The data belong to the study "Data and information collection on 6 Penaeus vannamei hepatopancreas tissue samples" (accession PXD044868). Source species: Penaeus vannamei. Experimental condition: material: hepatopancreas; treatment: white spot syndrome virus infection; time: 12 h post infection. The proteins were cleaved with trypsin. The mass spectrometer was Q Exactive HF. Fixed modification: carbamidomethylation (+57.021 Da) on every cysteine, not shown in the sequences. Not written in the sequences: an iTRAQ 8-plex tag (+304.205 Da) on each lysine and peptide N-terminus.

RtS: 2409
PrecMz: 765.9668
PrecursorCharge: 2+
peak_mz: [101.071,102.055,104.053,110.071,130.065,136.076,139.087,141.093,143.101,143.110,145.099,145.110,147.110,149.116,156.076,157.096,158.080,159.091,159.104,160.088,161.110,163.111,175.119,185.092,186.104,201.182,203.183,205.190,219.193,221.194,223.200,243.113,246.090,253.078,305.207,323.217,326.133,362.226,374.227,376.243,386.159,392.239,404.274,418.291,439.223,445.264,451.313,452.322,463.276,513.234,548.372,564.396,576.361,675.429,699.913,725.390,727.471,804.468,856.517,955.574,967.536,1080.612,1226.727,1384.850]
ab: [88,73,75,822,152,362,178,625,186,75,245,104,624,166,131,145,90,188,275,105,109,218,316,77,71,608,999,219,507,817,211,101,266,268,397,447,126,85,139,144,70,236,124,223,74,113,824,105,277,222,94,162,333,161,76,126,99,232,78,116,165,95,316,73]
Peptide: SAIVEYIK 99%
Formula: C57[13C]14H119N15[15N]2O19
Theoretical neutral mass: 1529.9279 Da
Precursor mass error: -5.7 ppm
Intensity explained: 25%
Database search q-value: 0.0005
Source protein: Lectin D (C7M84_017068, A0A423SL56)
Species: Penaeus vannamei
Stretches of unproven order: none
Ion assignments:
y1 +K 451.31
y2 +I 564.40
y3 +Y 727.47
y5 +VE 955.57
b1 +S 392.24
b2 +A 463.28
b3 +I 576.36
b4 +V 675.43
b5 +E 804.47
b6 +Y 967.54
b7 +I 1080.61
b2-H2O 445.26
a3 548.37
immonium E 102.06
immonium Y 136.08
tag ion 305.21